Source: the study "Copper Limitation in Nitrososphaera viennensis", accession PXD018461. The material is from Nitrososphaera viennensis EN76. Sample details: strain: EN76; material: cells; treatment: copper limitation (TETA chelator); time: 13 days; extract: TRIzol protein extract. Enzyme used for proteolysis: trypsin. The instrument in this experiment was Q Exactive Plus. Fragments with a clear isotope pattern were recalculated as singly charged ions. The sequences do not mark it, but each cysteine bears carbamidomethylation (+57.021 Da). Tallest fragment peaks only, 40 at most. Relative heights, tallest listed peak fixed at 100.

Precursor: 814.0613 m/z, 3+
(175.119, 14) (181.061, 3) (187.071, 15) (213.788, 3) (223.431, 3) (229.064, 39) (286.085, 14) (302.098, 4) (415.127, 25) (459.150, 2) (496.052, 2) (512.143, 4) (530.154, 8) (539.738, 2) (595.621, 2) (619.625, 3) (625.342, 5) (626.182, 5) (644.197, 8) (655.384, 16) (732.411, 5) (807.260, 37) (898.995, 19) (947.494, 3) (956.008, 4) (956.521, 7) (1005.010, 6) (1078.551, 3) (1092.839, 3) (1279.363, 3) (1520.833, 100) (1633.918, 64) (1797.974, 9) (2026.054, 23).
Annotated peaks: 175.119 (y1); 655.384 (y6); 625.342 (y10^2); 732.411 (y12^2); 1520.833 (y13); 1633.918 (y14); 898.995 (y15^2); 956.008 (y16^2); 2026.054 (y17); 229.064 (b2); 286.085 (b3); 415.127 (b4); 530.154 (b5); 644.197 (b6); 807.260 (b7); 947.494 (y16-NH3^2); 1005.010 (y17-NH3^2); 512.143 (b5-H2O); 626.182 (b6-H2O); 187.071 (GE internal); 302.098 (GED internal)
Candidates:
1) MN[-17.0265]GEDNYLGTLYQRFPVNVAR [0.70]